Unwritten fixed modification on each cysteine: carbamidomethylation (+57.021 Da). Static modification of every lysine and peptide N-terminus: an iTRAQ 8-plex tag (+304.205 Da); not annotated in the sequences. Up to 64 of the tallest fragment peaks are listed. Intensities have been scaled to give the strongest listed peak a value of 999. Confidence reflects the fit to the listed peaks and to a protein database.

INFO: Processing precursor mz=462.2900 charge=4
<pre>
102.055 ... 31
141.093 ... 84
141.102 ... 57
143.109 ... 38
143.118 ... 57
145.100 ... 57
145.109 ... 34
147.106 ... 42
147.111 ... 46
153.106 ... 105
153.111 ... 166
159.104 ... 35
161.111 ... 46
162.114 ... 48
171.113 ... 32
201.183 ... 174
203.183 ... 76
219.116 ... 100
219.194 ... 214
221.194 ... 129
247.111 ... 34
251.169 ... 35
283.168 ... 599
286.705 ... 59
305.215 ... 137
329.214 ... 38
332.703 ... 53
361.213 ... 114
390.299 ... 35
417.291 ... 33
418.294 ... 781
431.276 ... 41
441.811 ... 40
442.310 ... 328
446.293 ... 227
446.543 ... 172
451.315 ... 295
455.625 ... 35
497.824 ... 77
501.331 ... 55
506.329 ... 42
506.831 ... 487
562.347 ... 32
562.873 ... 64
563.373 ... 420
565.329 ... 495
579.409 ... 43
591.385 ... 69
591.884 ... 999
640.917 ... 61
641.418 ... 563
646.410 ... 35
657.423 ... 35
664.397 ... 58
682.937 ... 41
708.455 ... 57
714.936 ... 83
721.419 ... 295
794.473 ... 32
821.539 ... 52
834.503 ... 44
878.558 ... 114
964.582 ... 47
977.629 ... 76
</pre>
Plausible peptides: {"IM[Oxidation]VGLEKK": 0.99}
Precursor error: -11.7 ppm
Observed mass: 1845.131 Da
Fragment annotation:
102.055,immonium E
143.118,GL-CO internal
171.113,GL internal
219.116,M[Oxidation]V-CO internal
247.111,M[Oxidation]V internal
305.215,tag ion
390.299,a1
418.294,b1
442.310,y2(2+)
446.293,parent-CH4SO(4+)
446.543,parent-CH4SO(4+) 13C
451.315,y1
497.824,y3-H2O(2+)
501.331,b2-CH4SO
506.831,y3(2+)
562.347,EK internal
563.373,y4(2+)
565.329,b2
591.884,y5(2+)
641.418,y6(2+)
657.423,b4-CH4SO
664.397,b3
682.937,y7-CH4SO(2+)
714.936,y7(2+)
721.419,b4
834.503,b5

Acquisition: The sample was obtained from Phaeodactylum tricornutum. Conditions of this sample: material: cells; fraction: fraction 2. Spectrometer: LTQ Orbitrap Velos.